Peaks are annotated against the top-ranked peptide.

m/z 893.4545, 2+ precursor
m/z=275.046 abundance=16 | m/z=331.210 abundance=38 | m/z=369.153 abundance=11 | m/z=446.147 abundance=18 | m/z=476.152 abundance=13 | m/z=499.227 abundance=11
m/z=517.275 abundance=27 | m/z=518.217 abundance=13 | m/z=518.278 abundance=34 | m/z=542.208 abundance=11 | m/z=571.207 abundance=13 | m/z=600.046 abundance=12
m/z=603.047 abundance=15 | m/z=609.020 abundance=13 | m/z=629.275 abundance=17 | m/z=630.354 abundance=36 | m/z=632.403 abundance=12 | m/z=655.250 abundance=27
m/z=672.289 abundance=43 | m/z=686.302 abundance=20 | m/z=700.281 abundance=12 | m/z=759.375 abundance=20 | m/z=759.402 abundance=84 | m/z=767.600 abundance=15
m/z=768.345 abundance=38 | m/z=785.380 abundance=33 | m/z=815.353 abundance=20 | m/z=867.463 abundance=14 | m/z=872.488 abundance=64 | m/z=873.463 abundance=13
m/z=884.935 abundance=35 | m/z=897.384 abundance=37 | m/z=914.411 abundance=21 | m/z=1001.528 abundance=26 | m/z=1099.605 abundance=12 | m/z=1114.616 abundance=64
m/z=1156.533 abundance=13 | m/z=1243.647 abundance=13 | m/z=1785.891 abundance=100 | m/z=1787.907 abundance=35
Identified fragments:
| m/z | ion |
|---|---|
| 331.210 | y3 |
| 517.275 | y5 |
| 630.354 | y6 |
| 759.402 | y7 |
| 872.488 | y8 |
| 1001.528 | y9 |
| 1114.616 | y10 |
| 1243.647 | y11 |
| 672.289 | b6 |
| 785.380 | b7 |
| 914.411 | b8 |
| 1156.533 | b10 |
| 655.250 | b6-NH3 |
| 768.345 | b7-NH3 |
| 897.384 | b8-NH3 |
| 884.935 | precursor-NH3++ |
| 1785.891 | precursor |
Sequence: VVDDNELELEIADGVR (probable, 90%)
Mods: none
Precursor error: +8.5 ppm
Intensity explained: 65%
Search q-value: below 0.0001
From protein: Sec translocon accessory complex subunit YajC (yajC, P0C120)
Taxon: Brucella abortus
Order not fixed by the main ion series: V1-N5, A12-D13, G14-R16

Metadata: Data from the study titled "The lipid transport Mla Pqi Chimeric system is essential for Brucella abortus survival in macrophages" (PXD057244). The sample was sourced from Brucella abortus. The study characterises Mpc, a lipid transport complex with homology to the Mla and Pqi systems, in Brucella abortus, looking at its roles in envelope stress tolerance, macrophage survival and outer membrane vesicle lipid composition. This proteomics dataset is a Strep-tag pull-down of MpcA from a strain carrying chromosomal MpcA-StrepTag, used to identify its interaction partners. Digested with trypsin. Acquired on timsTOF Pro.